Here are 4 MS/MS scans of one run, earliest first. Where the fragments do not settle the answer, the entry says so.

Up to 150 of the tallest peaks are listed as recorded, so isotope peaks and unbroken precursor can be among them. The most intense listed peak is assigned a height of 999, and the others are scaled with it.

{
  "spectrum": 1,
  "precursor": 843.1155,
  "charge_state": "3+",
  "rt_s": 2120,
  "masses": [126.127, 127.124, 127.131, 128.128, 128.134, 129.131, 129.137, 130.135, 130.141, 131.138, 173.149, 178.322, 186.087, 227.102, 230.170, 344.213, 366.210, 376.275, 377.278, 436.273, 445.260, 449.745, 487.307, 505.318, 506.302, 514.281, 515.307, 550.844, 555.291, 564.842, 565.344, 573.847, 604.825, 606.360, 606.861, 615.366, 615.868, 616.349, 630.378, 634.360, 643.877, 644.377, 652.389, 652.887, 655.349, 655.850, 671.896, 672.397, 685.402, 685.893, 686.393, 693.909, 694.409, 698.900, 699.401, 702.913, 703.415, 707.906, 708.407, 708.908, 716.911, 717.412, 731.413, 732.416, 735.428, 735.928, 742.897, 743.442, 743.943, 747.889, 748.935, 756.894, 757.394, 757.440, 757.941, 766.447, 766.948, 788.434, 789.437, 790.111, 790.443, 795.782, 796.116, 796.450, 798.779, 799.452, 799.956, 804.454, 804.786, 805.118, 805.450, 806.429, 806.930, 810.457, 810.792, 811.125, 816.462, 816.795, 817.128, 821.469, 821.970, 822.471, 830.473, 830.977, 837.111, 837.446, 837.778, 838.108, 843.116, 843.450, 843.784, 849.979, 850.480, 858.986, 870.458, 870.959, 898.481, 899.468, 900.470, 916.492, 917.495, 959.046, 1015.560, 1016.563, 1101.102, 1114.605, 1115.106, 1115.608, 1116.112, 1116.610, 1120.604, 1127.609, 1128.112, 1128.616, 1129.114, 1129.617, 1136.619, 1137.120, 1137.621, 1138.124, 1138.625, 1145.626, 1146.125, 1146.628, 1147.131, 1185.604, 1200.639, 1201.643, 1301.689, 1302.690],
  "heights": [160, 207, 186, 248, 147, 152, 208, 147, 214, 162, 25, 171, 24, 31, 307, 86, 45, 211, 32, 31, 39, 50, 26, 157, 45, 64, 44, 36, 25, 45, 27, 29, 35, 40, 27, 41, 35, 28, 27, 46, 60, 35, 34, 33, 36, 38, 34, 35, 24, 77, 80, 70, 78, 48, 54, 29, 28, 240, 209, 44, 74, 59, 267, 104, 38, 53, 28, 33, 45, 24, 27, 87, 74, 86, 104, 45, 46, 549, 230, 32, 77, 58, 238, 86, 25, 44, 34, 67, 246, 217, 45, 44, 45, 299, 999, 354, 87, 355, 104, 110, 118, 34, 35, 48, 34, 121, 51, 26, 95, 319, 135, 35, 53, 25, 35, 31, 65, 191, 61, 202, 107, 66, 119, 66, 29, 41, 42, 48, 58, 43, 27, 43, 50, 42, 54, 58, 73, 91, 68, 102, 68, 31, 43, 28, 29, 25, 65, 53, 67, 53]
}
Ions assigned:
- 376.28: y1
- 505.32: y2
- 634.36: y3
- 731.41: y4
- 366.21: y4(2+)
- 788.43: y5
- 916.49: y6
- 1015.56: y7
- 1200.64: y9
- 1301.69: y10
- 344.21: b1
- 445.26: b2
- 756.89: b10(2+)
- 806.43: b11(2+)
- 870.46: b12(2+)
- 487.31: y2-H2O
- 616.35: y3-H2O
- 898.48: y6-H2O
- 899.47: y6-NH3
- 449.75: y6-H2O(2+)
- 742.90: y12-NH3(2+)
- 514.28: b3-H3PO4
- 436.27: b4-H3PO4(2+)
- 515.31: b6-H3PO4(2+)
- 555.29: b6-H2O(2+)
- 564.84: b7-H3PO4(2+)
- 604.83: b7-H2O(2+)
- 615.37: b8-H3PO4(2+)
- 655.35: b8-H2O(2+)
- 643.88: b9-H3PO4(2+)
- 707.91: b10-H3PO4(2+)
- 747.89: b10-H2O(2+)
- 757.44: b11-H3PO4(2+)
- 821.47: b12-H3PO4(2+)
- 849.98: b13-H3PO4(2+)
- 810.46: prec-H3PO4(3+)
- 837.11: prec-H2O(3+)
- 837.45: prec-NH3(3+)
- 843.12: prec(3+)
- 186.09: internal GQ
- 227.10: internal PE
- 230.17: cleaved tag
- 126.13: reporter
- 127.12: reporter
- 127.13: reporter
- 128.13: reporter
- 128.13: reporter
- 129.13: reporter
- 129.14: reporter
- 130.14: reporter
- 130.14: reporter
- 131.14: reporter
- 377.28: y1 13C
- 565.34: b7-H3PO4(2+) 13C
- 615.87: b8-H3PO4(2+) 13C
- 644.38: b9-H3PO4(2+) 13C
- 655.85: b8-H2O(2+) 13C
- 708.41: b10-H3PO4(2+) 13C
- 708.91: b10-H3PO4(2+) 13C2
- 732.42: y4 13C
- 757.39: b10(2+) 13C
- 757.94: b11-H3PO4(2+) 13C
- 789.44: y5 13C
- 790.44: y5 13C2
- 806.93: b11(2+) 13C
- 821.97: b12-H3PO4(2+) 13C
- 822.47: b12-H3PO4(2+) 13C2
- 837.78: prec-NH3(3+) 13C
- 838.11: prec-NH3(3+) 13C2
- 850.48: b13-H3PO4(2+) 13C
- 870.96: b12(2+) 13C
- 900.47: y6-NH3 13C
- 917.50: y6 13C
- 1016.56: y7 13C
- 1201.64: y9 13C
- 1302.69: y10 13C
Likeliest peptide: (+229.16)-NTS(+79.97)K(+229.16)GTVTGQVQGPEEK(+229.16)
Posterior probability: 90%
Molecular formula: C96[13C]12H183N25[15N]3O38P | Monoisotopic mass: 2526.3299 Da | From protein: Acylphosphatase-2 (Acyp2, P56375)

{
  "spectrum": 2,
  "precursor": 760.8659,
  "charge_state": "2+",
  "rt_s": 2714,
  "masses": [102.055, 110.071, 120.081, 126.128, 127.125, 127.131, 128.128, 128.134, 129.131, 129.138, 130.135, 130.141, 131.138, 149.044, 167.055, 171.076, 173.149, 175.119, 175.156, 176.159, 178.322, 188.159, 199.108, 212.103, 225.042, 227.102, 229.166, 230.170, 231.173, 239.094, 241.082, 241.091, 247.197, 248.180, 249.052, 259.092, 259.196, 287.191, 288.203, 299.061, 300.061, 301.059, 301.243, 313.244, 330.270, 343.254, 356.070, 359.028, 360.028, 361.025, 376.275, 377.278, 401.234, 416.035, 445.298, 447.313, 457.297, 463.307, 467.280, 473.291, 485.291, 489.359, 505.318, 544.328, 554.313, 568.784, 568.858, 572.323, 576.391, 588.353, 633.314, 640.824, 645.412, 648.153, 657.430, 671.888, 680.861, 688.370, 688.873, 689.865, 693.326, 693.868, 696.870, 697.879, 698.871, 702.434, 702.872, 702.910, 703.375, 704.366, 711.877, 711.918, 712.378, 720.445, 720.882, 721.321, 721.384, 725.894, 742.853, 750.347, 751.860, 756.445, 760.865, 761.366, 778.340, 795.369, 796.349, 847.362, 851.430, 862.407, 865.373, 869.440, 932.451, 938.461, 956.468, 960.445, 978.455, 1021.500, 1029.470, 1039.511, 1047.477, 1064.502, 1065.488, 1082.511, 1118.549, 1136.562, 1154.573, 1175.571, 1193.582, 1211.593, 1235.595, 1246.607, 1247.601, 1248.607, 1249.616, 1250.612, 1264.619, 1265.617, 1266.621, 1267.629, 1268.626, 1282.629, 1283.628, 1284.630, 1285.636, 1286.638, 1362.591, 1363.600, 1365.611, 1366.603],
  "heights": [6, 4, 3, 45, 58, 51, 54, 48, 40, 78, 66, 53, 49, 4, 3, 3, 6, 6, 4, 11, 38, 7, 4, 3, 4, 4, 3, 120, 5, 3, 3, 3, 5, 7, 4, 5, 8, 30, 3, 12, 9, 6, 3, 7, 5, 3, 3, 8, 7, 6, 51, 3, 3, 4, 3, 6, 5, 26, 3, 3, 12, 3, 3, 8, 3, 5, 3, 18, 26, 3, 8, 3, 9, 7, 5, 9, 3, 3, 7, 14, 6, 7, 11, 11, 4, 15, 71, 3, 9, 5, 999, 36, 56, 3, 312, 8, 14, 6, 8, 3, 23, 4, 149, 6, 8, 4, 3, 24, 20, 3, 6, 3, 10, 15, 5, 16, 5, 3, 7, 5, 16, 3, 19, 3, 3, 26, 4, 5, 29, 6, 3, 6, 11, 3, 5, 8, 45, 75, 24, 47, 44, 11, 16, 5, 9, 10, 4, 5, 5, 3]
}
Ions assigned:
- 376.28: y1
- 463.31: y2
- 576.39: y3
- 287.19: b1
- 485.29: b3
- 572.32: b4
- 721.32: b5
- 778.34: b6
- 445.30: y2-H2O
- 645.41: y4-H3PO4
- 702.43: y5-H3PO4
- 851.43: y6-H3PO4
- 938.46: y7-H3PO4
- 1039.51: y8-H3PO4
- 1136.56: y9-H3PO4
- 568.78: y9-H3PO4(2+)
- 467.28: b3-H2O
- 554.31: b4-H2O
- 847.36: b7-H3PO4
- 960.45: b8-H3PO4
- 1047.48: b9-H3PO4
- 259.20: a1
- 457.30: a3
- 544.33: a4
- 693.33: a5
- 750.35: a6
- 711.88: prec-H3PO4(2+)
- 751.86: prec-H2O(2+)
- 760.87: prec(2+)
- 199.11: internal PT
- 230.17: cleaved tag
- 126.13: reporter
- 127.13: reporter
- 127.13: reporter
- 128.13: reporter
- 128.13: reporter
- 129.13: reporter
- 129.14: reporter
- 130.14: reporter
- 130.14: reporter
- 131.14: reporter
- 231.17: cleaved tag 13C
- 377.28: y1 13C
- 712.38: prec-H3PO4(2+) 13C
- 761.37: prec(2+) 13C
Likeliest peptide: (+229.16)-GPTSC(+45.99)GS(+79.97)LSK(+229.16)
Posterior probability: 98%
Molecular formula: C54[13C]8H108N13[15N]2O22PS2 | Monoisotopic mass: 1519.7181 Da | From protein: Rho guanine nucleotide exchange factor 6 (Arhgef6, Q8K4I3)

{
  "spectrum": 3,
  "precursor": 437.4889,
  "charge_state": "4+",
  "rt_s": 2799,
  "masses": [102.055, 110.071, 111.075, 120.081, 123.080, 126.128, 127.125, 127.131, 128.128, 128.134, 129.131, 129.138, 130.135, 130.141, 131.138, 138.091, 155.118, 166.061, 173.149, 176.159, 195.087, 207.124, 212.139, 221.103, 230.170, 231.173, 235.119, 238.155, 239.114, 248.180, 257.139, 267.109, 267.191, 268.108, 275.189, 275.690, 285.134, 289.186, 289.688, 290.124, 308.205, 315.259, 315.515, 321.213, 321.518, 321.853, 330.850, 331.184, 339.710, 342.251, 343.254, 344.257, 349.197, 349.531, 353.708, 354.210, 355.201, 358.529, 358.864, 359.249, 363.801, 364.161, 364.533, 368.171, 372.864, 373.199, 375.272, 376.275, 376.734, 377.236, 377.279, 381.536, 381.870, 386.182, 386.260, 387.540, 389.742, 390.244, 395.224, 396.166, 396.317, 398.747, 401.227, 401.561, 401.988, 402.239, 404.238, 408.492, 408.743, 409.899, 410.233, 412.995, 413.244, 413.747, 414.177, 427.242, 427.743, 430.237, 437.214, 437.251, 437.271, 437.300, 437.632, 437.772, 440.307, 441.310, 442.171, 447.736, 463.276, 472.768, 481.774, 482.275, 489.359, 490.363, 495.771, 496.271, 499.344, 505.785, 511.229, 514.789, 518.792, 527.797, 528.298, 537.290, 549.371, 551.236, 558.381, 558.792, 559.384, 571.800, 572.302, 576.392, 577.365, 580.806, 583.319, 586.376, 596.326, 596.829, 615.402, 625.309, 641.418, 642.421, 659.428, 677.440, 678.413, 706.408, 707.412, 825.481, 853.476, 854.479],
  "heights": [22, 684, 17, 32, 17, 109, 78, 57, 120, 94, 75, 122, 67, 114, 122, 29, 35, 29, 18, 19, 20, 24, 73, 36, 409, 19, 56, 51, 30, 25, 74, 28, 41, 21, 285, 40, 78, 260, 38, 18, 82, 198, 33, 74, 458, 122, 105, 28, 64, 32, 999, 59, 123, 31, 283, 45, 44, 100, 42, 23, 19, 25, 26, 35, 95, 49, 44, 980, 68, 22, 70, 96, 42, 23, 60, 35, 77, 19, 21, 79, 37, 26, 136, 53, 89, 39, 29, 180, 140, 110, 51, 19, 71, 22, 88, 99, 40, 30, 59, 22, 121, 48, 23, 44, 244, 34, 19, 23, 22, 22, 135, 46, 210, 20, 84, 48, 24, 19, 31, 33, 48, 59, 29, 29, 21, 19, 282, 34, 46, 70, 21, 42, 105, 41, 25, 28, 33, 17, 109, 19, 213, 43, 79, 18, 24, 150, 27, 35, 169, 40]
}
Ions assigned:
- 376.28: y1
- 489.36: y2
- 576.39: y3
- 447.74: y5(2+)
- 343.25: b1
- 440.31: b2
- 577.37: b3
- 289.19: b3(2+)
- 706.41: b4
- 353.71: b4(2+)
- 853.48: b5
- 427.24: b5(2+)
- 495.77: b6(2+)
- 330.85: b6(3+)
- 359.25: y1-NH3
- 558.38: y3-H2O
- 659.43: y4-H3PO4
- 398.75: y5-H3PO4(2+)
- 537.29: b7-H3PO4(2+)
- 580.81: b8-H3PO4(2+)
- 315.26: a1
- 549.37: a3
- 678.41: a4
- 825.48: a5
- 413.00: prec-H3PO4(4+)
- 207.12: internal PH-CO
- 235.12: internal PH
- 239.11: internal HE-CO
- 257.14: internal FH-CO
- 267.11: internal HE
- 285.13: internal FH
- 364.16: internal PHE
- 396.17: internal HEF-H2O
- 414.18: internal HEF
- 511.23: internal PHEF
- 551.24: internal HEFH
- 102.06: imm E
- 110.07: imm H
- 120.08: imm F
- 230.17: cleaved tag
- 126.13: reporter
- 127.13: reporter
- 127.13: reporter
- 128.13: reporter
- 128.13: reporter
- 129.13: reporter
- 129.14: reporter
- 130.14: reporter
- 130.14: reporter
- 131.14: reporter
- 111.08: imm H 13C
- 231.17: cleaved tag 13C
- 289.69: b3(2+) 13C
- 331.18: b6(3+) 13C
- 344.26: b1 13C
- 354.21: b4(2+) 13C
- 377.28: y1 13C
- 427.74: b5(2+) 13C
- 441.31: b2 13C
- 490.36: y2 13C
- 496.27: b6(2+) 13C
- 559.38: y3-H2O 13C
- 707.41: b4 13C
- 854.48: b5 13C
Likeliest peptide: (+229.16)-IPHEFHT(+79.97)SIK(+229.16)
Posterior probability: 80%
Alternative assignments: (+229.16)-IPHEFHTS(+79.97)IK(+229.16) [15%]
Same sequence; the site is what is uncertain.
From protein: Synemin (Synm, Q70IV5)

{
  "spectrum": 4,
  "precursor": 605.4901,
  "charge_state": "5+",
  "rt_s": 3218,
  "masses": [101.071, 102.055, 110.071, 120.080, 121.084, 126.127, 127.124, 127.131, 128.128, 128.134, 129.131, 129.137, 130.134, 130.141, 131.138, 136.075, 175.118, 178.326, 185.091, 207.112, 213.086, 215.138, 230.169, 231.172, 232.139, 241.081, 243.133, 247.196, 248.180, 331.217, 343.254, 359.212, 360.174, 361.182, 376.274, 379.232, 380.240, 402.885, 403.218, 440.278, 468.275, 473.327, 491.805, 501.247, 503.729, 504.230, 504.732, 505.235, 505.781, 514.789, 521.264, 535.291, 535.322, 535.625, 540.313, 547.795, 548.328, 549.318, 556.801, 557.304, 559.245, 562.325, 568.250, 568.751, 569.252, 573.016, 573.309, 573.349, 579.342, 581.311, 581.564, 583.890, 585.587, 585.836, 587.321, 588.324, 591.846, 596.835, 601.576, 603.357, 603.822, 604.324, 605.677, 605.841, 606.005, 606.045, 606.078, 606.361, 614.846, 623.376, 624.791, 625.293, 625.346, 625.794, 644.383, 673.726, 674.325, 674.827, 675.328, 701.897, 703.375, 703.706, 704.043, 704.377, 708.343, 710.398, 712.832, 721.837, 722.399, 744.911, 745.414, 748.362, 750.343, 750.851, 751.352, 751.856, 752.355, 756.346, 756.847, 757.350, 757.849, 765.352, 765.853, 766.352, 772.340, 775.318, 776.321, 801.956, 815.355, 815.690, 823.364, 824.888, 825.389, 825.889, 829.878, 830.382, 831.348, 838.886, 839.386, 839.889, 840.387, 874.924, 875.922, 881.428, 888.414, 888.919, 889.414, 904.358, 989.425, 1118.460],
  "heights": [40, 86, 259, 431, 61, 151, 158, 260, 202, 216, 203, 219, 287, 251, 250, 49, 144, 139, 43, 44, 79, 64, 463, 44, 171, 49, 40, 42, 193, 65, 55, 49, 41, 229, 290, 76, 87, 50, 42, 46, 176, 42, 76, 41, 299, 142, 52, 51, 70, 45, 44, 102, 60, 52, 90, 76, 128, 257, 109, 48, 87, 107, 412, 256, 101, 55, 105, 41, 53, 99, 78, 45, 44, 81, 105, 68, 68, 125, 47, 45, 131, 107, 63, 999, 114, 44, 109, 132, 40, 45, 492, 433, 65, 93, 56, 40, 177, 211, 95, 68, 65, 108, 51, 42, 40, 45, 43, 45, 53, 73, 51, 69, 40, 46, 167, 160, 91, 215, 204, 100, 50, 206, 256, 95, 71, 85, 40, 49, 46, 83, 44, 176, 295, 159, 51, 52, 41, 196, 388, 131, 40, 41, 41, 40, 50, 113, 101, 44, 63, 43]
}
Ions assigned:
- 175.12: y1
- 232.14: y2
- 361.18: y3
- 360.17: y6(2+)
- 503.73: y9(2+)
- 568.25: y10(2+)
- 624.79: y11(2+)
- 674.33: y12(2+)
- 331.22: b1
- 468.28: b2
- 710.40: b4
- 603.82: b8(2+)
- 402.89: b8(3+)
- 721.84: b10(2+)
- 765.35: b11(2+)
- 838.89: b12(2+)
- 888.41: b13(2+)
- 831.35: y7-NH3
- 989.43: y9-NH3
- 1118.46: y10-NH3
- 559.25: y10-H2O(2+)
- 712.83: b10-H2O(2+)
- 756.35: b11-H2O(2+)
- 829.88: b12-H2O(2+)
- 440.28: a2
- 101.07: imm Q
- 102.06: imm E
- 110.07: imm H
- 120.08: imm F
- 230.17: cleaved tag
- 126.13: reporter
- 127.12: reporter
- 127.13: reporter
- 128.13: reporter
- 128.13: reporter
- 129.13: reporter
- 129.14: reporter
- 130.13: reporter
- 130.14: reporter
- 131.14: reporter
- 121.08: imm F 13C
- 231.17: cleaved tag 13C
- 403.22: b8(3+) 13C
- 504.23: y9(2+) 13C
- 504.73: y9(2+) 13C2
- 505.24: y9(2+) 13C3
- 568.75: y10(2+) 13C
- 569.25: y10(2+) 13C2
- 604.32: b8(2+) 13C
- 625.29: y11(2+) 13C
- 625.79: y11(2+) 13C2
- 674.83: y12(2+) 13C
- 675.33: y12(2+) 13C2
- 756.85: b11-H2O(2+) 13C
- 757.35: b11-H2O(2+) 13C2
- 757.85: b11-H2O(2+) 13C3
- 765.85: b11(2+) 13C
- 766.35: b11(2+) 13C2
- 830.38: b12-H2O(2+) 13C
- 839.39: b12(2+) 13C
- 839.89: b12(2+) 13C2
- 840.39: b12(2+) 13C3
Likeliest peptide: (+229.16)-THIEQRPDC(+45.99)SSFVIESAERSDEGR
Posterior probability: 99%
Molecular formula: C121[13C]4H200N37[15N]O45S2 | Monoisotopic mass: 3022.4076 Da | From protein: Myosin-binding protein C, fast-type (Mybpc2, Q5XKE0)

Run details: The sample analysed here came from Mus musculus. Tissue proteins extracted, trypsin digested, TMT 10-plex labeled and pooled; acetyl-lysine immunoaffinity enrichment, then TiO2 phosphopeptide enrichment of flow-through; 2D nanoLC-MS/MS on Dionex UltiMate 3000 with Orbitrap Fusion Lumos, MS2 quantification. Recorded for this sample: strain: C57BL/6J; material: quadriceps muscle; extract: TiO2 phosphopeptide enrichment (acetyl-lysine flow-through); sex: female; mixed groups: young, aged, aged + Corylin, pooled reference. The protease here was trypsin. MS instrument: Orbitrap Fusion Lumos.